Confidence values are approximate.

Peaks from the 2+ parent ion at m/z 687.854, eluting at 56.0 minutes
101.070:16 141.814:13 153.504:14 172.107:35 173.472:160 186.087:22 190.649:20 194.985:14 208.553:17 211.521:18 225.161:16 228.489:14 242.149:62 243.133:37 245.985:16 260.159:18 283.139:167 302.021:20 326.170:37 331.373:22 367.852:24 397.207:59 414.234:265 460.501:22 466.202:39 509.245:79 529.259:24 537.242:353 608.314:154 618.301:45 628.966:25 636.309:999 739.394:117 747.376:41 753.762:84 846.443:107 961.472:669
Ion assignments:
  260.159 y(2)
  414.234 y(4)
  529.259 y(5)
  739.394 y(7)
  466.202 b(5)
  537.242 b(6)
  636.309 b(7)
  846.443 b(9)
  961.472 b(10)
  242.149 y(2)-18
  243.133 y(2)-17
  397.207 y(4)-17
  618.301 b(7)-18
  509.245 a(6)
  608.314 a(7)
  186.087 internal GQ
  283.139 internal PGQ
  326.170 internal PLD
  101.070 imm(Q)
Leading candidate: VGGDHAVPLDPGQL [fairly confident]
Modifications: none
Molecular formula: C60H95N17O20
Cleavages seen: 6 of 13
From protein: Sorting nexin-11 (SNX11, Q9Y5W9)
Position in protein: 251-264
Measured neutral mass: 1373.693 Da
Order not shown by the fragments: V1-H5, P8-L9, P11-G12, Q13-L14

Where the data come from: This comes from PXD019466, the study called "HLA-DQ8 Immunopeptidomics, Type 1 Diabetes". Derived from Homo sapiens. Experimental condition: material: B lymphoblastoid cells (EBV-transformed), HLA-DQ8 immunopurified peptides; extract: anti-HLA-DQ immunoaffinity, acid elution. Measurement was carried out with no protease digestion. Instrument used: Orbitrap Fusion.